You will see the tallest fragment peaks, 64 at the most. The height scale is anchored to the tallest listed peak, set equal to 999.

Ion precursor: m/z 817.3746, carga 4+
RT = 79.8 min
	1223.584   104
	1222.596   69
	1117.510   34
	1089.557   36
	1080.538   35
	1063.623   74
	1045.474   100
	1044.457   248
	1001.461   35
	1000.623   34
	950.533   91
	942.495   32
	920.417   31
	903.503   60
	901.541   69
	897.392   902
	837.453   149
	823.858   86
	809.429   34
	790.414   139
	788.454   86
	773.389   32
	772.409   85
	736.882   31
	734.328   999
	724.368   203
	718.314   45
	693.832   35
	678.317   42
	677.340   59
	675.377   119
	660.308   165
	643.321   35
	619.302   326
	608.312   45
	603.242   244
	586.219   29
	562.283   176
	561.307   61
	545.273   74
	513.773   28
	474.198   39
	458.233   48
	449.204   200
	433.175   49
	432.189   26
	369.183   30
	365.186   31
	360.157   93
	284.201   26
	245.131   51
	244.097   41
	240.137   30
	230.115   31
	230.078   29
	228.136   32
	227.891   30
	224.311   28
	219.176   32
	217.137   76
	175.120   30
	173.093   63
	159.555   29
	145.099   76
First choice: TAGYGINILGM[+15.9949]DPLSTPFDNEFYN[+0.9840]GLC[+57.0215]NR
ID confidence: high, 85%
Next best: TAGYGINILGMDP[+15.9949]LSTPFDNEFYN[+0.9840]GLC[+57.0215]NR, very low, 5%
The peaks do not settle the modification site.
Modifications: oxidation on M11, deamidation on N24 and carbamidomethylation on C27 | Error: -0.1 ppm | Share of listed intensity explained: 72% | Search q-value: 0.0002 | Protein's organism: Homo sapiens
Peak annotations (best match): 734.328 -> y6+ | 897.392 -> y7+ | 619.302 -> y5+ | 1044.457 -> y8+ | 603.242 -> PFDNE internal | 449.204 -> y7++ | 562.283 -> y4+ | 660.308 -> b7-NH3+ | 790.414 -> b8+ | 360.157 -> PFD internal | 823.858 -> y13++ | 772.409 -> b8-H2O+ | 145.099 -> a2+ | 217.137 -> PF-CO internal | 545.273 -> b6-H2O+ | 1222.596 -> b12+ | 173.093 -> b2+ | 903.503 -> b9+ | 677.340 -> b7+ | 245.131 -> PF internal | 433.175 -> LGM[+15.9949]D internal | 244.097 -> NE internal | 474.198 -> PFDN internal | 1089.557 -> b11-H2O+ | 942.495 -> b10-H2O+ | 228.136 -> IN internal | 773.389 -> b8-NH3+ | 230.115 -> b3+ | 175.120 -> y1+ | 230.078 -> DN internal | 432.189 -> b5-H2O+ | 284.201 -> ILG internal

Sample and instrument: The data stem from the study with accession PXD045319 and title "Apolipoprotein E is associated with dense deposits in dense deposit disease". The sample was prepared from Homo sapiens. Sample details: material: laser-microdissected glomeruli (FFPE kidney biopsy); clinical group: C3 glomerulonephritis. Enzyme used for proteolysis: trypsin.